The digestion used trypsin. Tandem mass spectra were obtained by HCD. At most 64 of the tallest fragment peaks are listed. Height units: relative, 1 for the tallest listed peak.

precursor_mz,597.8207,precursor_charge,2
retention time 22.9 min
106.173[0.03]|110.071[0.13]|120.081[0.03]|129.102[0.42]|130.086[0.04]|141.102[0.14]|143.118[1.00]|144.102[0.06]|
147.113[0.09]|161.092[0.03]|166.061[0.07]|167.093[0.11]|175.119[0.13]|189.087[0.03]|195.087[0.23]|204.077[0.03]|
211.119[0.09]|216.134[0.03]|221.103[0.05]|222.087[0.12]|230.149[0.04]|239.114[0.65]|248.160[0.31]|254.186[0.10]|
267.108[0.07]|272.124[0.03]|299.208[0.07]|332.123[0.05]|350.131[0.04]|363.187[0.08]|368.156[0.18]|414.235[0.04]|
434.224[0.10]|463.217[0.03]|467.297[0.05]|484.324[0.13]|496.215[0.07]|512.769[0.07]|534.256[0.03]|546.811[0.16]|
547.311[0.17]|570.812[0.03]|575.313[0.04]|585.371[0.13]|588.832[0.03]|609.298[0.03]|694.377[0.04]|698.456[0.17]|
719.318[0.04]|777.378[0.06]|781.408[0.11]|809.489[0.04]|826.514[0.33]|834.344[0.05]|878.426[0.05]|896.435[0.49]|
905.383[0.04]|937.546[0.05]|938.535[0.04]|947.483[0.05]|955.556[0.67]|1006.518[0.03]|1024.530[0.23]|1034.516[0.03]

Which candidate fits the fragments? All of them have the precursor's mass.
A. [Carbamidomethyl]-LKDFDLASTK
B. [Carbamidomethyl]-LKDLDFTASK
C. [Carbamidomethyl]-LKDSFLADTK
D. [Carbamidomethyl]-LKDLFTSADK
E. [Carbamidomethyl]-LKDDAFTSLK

[Carbamidomethyl]-LKDSFLADTK, option C.

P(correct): 85%
Peak identities: 120.081 = Imm-F, 129.102 = y(1)-H2O, 130.086 = y(1)-NH3, 143.118 = a(1), 147.113 = y(1), 230.149 = y(2)-H2O, 248.160 = y(2), 299.208 = b(2), 363.187 = y(3), 414.235 = b(3), 434.224 = y(4), 463.217 = int(DSFL), 512.769 = y(9)²⁺, 547.311 = y(5), 694.377 = y(6), 781.408 = y(7), 878.426 = y(8)-H2O, 896.435 = y(8), 947.483 = b(8), 1006.518 = y(9)-H2O, 1024.530 = y(9)